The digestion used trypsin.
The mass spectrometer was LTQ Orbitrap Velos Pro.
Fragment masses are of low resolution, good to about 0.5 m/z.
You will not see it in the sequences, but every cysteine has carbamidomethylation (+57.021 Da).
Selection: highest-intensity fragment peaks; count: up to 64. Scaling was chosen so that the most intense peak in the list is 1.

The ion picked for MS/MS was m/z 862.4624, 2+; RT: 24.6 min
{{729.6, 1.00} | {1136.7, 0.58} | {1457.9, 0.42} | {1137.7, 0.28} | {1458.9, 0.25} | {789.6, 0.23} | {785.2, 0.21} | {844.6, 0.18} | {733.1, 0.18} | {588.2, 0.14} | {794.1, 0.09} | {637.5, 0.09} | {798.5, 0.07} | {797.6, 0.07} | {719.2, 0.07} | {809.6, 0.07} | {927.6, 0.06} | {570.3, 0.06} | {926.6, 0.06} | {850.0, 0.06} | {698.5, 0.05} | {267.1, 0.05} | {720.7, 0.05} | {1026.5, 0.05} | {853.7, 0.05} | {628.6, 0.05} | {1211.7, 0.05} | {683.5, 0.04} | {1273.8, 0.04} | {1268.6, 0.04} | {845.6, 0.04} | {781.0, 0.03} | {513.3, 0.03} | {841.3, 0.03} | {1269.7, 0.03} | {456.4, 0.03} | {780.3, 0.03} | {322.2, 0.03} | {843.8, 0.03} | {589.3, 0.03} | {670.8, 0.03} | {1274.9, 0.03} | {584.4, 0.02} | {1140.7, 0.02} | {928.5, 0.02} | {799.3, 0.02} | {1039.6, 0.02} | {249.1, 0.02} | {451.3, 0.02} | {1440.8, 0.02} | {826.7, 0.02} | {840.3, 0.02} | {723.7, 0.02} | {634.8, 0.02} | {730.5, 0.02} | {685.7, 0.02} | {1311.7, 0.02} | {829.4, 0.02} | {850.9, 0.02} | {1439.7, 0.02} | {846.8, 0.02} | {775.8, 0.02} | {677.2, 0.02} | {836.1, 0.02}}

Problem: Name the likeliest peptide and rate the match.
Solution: HEPSHPIEVNAGPVLK
Probability correct: 99%
Alternative assignments: none close

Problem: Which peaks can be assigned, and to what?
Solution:
y4 456.4
y5 513.3
y6 584.4
y7 698.5
y8 797.6
y9 926.6
y10 1039.6
y11 1136.7
y12 1273.8
y12^2 637.5
y14 1457.9
y14^2 729.6
y15^2 794.1
b2 267.1
b4 451.3
b5 588.2
b7 798.5
b8 927.6
b9 1026.5
b10 1140.7
b11 1211.7
b12 1268.6
b14^2 733.1
b15^2 789.6
y14-18 1439.7
y14-17 1440.8
y15-18^2 785.2
b2-18 249.1
b5-18 570.3
parent-18^2 853.7
b5 13C 589.3
b8 13C 928.5
y11 13C 1137.7
b12 13C 1269.7
y12 13C 1274.9
y14 13C 1458.9

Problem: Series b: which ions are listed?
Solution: b2, b4, b5, b7, b8, b9, b10, b11, b12, b14 and b15.

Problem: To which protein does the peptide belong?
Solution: Probable M18 family aminopeptidase 2 (apeB, P9WHT1), residues 323 to 338.

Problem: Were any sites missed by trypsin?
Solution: Missed cleavages: none.